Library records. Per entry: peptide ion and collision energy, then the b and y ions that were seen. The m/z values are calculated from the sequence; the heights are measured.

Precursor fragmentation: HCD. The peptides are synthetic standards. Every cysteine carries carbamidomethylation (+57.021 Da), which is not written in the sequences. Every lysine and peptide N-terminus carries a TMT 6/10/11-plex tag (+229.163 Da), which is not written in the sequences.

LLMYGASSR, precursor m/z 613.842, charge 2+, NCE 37
175.12 (rel. int. 739)[y1] 262.15 (rel. int. 100)[y2] 343.25 (rel. int. 999)[b1] 349.18 (rel. int. 100)[y3] 420.22 (rel. int. 60)[y4]
456.34 (rel. int. 669)[b2] 477.24 (rel. int. 330)[y5] 587.38 (rel. int. 839)[b3] 640.30 (rel. int. 380)[y6] 750.44 (rel. int. 290)[b4]
771.35 (rel. int. 609)[y7] 807.46 (rel. int. 679)[b5] 878.50 (rel. int. 380)[b6] 884.43 (rel. int. 909)[y8] 965.53 (rel. int. 260)[b7]

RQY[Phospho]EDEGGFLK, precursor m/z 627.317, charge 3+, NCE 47
193.64 (rel. int. 120)[b1²⁺] 257.67 (rel. int. 150)[b2²⁺] 376.28 (rel. int. 999)[y1] 379.18 (rel. int. 130)[b3²⁺] 386.27 (rel. int. 200)[b1]
443.70 (rel. int. 180)[b4²⁺] 489.36 (rel. int. 460)[y2] 501.22 (rel. int. 559)[b5²⁺] 514.33 (rel. int. 30)[b2] 565.74 (rel. int. 70)[b6²⁺]
594.25 (rel. int. 90)[b7²⁺] 622.76 (rel. int. 100)[b8²⁺] 636.43 (rel. int. 70)[y3] 693.45 (rel. int. 70)[y4] 750.47 (rel. int. 110)[y5]
879.51 (rel. int. 30)[y6] 886.40 (rel. int. 30)[b4] 1001.43 (rel. int. 70)[b5] 1244.51 (rel. int. 40)[b8]

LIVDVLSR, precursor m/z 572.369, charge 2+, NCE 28
175.12 (rel. int. 210)[y1] 262.15 (rel. int. 20)[y2] 343.25 (rel. int. 190)[b1] 375.24 (rel. int. 20)[y3] 456.34 (rel. int. 100)[b2]
474.30 (rel. int. 999)[y4] 555.41 (rel. int. 40)[b3] 589.33 (rel. int. 40)[y5] 670.43 (rel. int. 899)[b4] 688.40 (rel. int. 100)[y6]
769.50 (rel. int. 140)[b5] 801.48 (rel. int. 160)[y7] 882.59 (rel. int. 110)[b6] 969.62 (rel. int. 70)[b7]

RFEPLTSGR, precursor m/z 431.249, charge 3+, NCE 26
175.12 (rel. int. 70)[y1] 193.64 (rel. int. 60)[b1²⁺] 210.61 (rel. int. 20)[y4²⁺] 232.14 (rel. int. 20)[y2] 267.17 (rel. int. 40)[b2²⁺]
315.68 (rel. int. 100)[y6²⁺] 319.17 (rel. int. 70)[y3] 331.69 (rel. int. 999)[b3²⁺] 380.22 (rel. int. 50)[b4²⁺] 420.22 (rel. int. 320)[y4]
436.76 (rel. int. 90)[b5²⁺] 487.29 (rel. int. 80)[b6²⁺] 530.80 (rel. int. 80)[b7²⁺] 533.30 (rel. int. 70)[y5] 559.31 (rel. int. 130)[b8²⁺]
630.36 (rel. int. 629)[y6] 662.38 (rel. int. 20)[b3] 759.40 (rel. int. 20)[y7] 906.47 (rel. int. 20)[y8]

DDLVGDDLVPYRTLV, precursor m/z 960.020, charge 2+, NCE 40
231.17 (rel. int. 60)[y2] 345.20 (rel. int. 260)[b1] 460.22 (rel. int. 999)[b2] 488.32 (rel. int. 50)[y4] 573.31 (rel. int. 370)[b3]
651.38 (rel. int. 20)[y5] 672.38 (rel. int. 180)[b4] 729.40 (rel. int. 40)[b5] 730.41 (rel. int. 20)[y13²⁺] 748.44 (rel. int. 200)[y6]
844.42 (rel. int. 120)[b6] 847.50 (rel. int. 30)[y7] 959.45 (rel. int. 410)[b7] 960.59 (rel. int. 190)[y8] 1072.54 (rel. int. 130)[b8]
1075.61 (rel. int. 120)[y9] 1171.60 (rel. int. 60)[b9] 1190.64 (rel. int. 10)[y10] 1247.66 (rel. int. 50)[y11] 1346.73 (rel. int. 20)[y12]
1459.82 (rel. int. 30)[y13] 1574.84 (rel. int. 10)[y14]